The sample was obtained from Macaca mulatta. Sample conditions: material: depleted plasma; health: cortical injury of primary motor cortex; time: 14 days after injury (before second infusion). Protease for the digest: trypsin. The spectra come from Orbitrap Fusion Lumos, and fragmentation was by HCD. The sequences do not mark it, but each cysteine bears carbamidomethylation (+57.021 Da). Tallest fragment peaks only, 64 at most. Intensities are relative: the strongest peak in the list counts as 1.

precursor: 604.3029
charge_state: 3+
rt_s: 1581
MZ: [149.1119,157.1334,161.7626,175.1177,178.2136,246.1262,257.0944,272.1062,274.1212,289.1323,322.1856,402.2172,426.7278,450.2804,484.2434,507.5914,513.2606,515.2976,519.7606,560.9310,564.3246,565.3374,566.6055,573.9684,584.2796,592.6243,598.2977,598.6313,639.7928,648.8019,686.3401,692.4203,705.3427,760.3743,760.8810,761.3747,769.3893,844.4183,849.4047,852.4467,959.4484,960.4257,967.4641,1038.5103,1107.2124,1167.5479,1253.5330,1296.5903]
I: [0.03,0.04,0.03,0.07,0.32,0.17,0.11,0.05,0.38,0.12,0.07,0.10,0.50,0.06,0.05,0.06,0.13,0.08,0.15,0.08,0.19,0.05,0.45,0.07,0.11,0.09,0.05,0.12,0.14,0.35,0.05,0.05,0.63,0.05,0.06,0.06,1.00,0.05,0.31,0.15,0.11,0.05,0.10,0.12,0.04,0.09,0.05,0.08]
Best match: CLKLKSPYNVCSGER (90%)
Modified residues: only the fixed ones
Elemental formula: C76H127N23O24S2
Precursor neutral mass: 1809.887 Da
Order not fixed by the main ion series: C1-L2, K5-E14
Marked peaks:
y1: 175.1177
a2: 246.1262
b2: 274.1212
b3: 402.2172
y13(3+): 513.2606
b4: 515.2976
p-H2O(3+): 598.2977
p-NH3(3+): 598.6313
y11-H2O(2+): 639.7928
y11(2+): 648.8019
y12(2+): 705.3427
y13-H2O(2+): 760.3743
y13-NH3(2+): 760.8810
y13(2+): 769.3893
y11: 1296.5903